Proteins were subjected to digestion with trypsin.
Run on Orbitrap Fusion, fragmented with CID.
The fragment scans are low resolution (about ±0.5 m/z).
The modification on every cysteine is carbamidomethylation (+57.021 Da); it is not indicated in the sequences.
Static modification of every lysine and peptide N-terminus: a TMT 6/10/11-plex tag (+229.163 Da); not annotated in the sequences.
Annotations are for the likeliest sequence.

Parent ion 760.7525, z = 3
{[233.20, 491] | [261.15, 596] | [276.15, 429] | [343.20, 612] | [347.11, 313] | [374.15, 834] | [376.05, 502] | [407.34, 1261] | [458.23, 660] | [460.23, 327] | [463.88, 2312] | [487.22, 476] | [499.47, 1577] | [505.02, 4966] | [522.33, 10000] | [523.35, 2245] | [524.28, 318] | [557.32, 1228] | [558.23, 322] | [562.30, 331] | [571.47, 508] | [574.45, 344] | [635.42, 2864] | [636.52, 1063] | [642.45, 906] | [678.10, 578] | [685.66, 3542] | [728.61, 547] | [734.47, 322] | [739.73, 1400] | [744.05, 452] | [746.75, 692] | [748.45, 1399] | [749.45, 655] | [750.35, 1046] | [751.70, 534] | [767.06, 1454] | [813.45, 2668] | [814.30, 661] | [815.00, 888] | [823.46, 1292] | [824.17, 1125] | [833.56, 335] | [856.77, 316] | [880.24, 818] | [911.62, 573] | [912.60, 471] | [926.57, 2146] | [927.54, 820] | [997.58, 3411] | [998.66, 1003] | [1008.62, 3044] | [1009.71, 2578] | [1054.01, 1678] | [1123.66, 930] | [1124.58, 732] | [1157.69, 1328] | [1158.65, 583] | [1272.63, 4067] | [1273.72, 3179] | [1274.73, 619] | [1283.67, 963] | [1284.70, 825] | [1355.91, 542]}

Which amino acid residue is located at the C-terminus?
Residue: arginine (R).

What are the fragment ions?
522.33,y4+
635.42,y5+ +L
748.45,y6+ +L
911.62,y7+ +Y
1008.62,y8+ +P
505.02,y8++
1123.66,y9+ +D
562.30,y9++
1283.67,y10+ +C
642.45,y10++
678.10,y11++ +A
734.47,y12++ +L
343.20,b1+ +I
458.23,b2+ +D
557.32,b3+ +V
813.45,b5+ +QQ
926.57,b6+ +L
463.88,b6++
997.58,b7+ +A
499.47,b7++
1157.69,b8+ +C
1272.63,b9+ +D
685.66,b10++ +P
767.06,b11++ +Y
823.46,b12++ +L
880.24,b13++ +L
1054.01,b16++ +PHI
407.34,y3-H2O+ or b5++
523.35,y4+ isotope
558.23,b3+ isotope
636.52,y5+ isotope
749.45,y6+ isotope
814.30,b5+ isotope
927.54,b6+ isotope
998.66,b7+ isotope
1124.58,y9+ isotope
1158.65,b8+ isotope
1273.72,b9+ isotope
1284.70,y10+ isotope

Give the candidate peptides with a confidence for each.
IDVQQLACDPYLLPHIR
Estimated probability: 99%